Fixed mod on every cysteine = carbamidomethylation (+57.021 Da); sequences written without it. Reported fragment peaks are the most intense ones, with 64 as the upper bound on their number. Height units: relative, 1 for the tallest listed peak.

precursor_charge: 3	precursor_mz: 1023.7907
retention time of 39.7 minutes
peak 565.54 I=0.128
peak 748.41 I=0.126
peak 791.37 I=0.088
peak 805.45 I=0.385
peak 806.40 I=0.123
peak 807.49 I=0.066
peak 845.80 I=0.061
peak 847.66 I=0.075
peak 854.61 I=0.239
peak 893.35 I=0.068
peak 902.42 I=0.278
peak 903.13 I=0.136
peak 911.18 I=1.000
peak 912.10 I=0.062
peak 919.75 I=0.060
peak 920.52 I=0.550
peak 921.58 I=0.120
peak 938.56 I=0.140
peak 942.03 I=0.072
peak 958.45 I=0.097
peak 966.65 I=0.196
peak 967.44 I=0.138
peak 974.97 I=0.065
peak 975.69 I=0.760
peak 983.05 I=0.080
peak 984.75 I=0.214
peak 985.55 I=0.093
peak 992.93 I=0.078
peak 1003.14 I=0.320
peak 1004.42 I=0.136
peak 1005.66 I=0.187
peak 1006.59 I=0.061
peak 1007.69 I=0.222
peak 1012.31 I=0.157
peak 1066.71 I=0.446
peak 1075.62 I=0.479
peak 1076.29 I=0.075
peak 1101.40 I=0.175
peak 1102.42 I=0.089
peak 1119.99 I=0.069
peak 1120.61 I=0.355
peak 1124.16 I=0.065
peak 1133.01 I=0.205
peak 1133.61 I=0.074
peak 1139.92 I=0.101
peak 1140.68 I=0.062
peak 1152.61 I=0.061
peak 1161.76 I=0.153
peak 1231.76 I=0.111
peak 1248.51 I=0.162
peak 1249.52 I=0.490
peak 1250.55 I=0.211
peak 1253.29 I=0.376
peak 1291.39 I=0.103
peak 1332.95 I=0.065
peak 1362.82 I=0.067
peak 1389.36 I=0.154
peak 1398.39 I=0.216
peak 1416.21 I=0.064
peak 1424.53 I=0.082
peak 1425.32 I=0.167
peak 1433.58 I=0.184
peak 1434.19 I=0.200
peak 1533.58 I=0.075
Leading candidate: AHLNEPEFYM(+15.99)QCGNIEVTN(+0.98)GGSDTLAGK (95%)
Modifications: oxidation on M10 and deamidation on N19 | Molecular formula: C129H197N35O48S2 | Calculated monoisotopic mass: 3068.3492 Da | Precursor mass error: +0.4 ppm | Bond coverage: 16 of 27 | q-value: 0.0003 | From protein: lytic cellulose monooxygenase (C4-dehydrogenating) (HYQ45_006245, A0A8I2ZQH3) | Residues whose order the peaks leave open: A1-E5, P6-E7, G13-N14, V17-T18, G21-D23, T24-L25, G27-K28
Peak labels:
911.18 b15++
975.69 b16++
920.52 y10
1249.52 y13
1075.62 b18++
1066.71 y20++
805.45 y9
1253.29 y23++
1120.61 y12
854.61 b14++
1398.39 b25++
984.75 y19++
1250.55 y13 isotope
1133.01 b19++
966.65 b16-H2O++
1433.58 b26++
1101.40 b9
1248.51 b10
1389.36 b25-H2O++
1161.76 b20++
938.56 b8
1004.42 y11-NH3
748.41 y8
806.40 y9 isotope
921.58 y10 isotope
1291.39 b23++
1139.92 y21++
1102.42 b9 isotope
791.37 b7
847.66 y17++
1533.58 y16
1362.82 y14
1124.16 b19-H2O++
1152.61 b20-H2O++

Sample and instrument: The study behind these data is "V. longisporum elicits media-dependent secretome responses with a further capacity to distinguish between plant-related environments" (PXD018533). Sample: Verticillium longisporum. Sample details: strain: Vl43; material: culture supernatant (exoproteome); medium: simulated xylem medium; time: 4 days in test medium after 4 days pre-culture. The proteins underwent trypsin digestion. Instrument: LTQ Orbitrap Velos, CID. Low-resolution MS/MS; allow 0.5 m/z on fragment masses.